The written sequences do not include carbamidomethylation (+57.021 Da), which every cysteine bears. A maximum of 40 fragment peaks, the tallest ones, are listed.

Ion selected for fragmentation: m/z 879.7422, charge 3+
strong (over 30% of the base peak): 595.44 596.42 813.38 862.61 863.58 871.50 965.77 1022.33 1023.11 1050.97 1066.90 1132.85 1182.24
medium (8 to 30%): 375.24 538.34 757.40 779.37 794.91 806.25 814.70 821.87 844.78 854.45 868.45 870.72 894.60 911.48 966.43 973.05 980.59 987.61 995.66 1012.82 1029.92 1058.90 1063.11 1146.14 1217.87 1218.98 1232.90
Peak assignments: 375.24 y3 +VTR | 538.34 y4 +Y | 595.44 y5 +G | 779.37 y7 +AL | 894.60 y8 +D | 995.66 y9 +T | 806.25 y15++ | 821.87 b16++ | 965.77 b19++ +TDA | 1022.33 b20++ +L
First choice: ASTVDAMGFFNDATDVTDALGYVTR (90%)
PTMs: none | Chemical formula: C114H173N29O41S | Error: -0.6 ppm | Explained intensity: 25% | Backbone bonds with an ion: 8 of 24 | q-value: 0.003 | Observed mass: 2636.205 Da | Peptide ends: one end was not made by the enzyme

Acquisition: The sample derives from Sus scrofa domesticus. Conditions of this sample: material: decellularized breast fatty tissue extracellular matrix. Proteins were subjected to digestion with trypsin. The peptides were measured on LTQ Orbitrap Elite. MS2 resolution: low (0.5 m/z tolerance).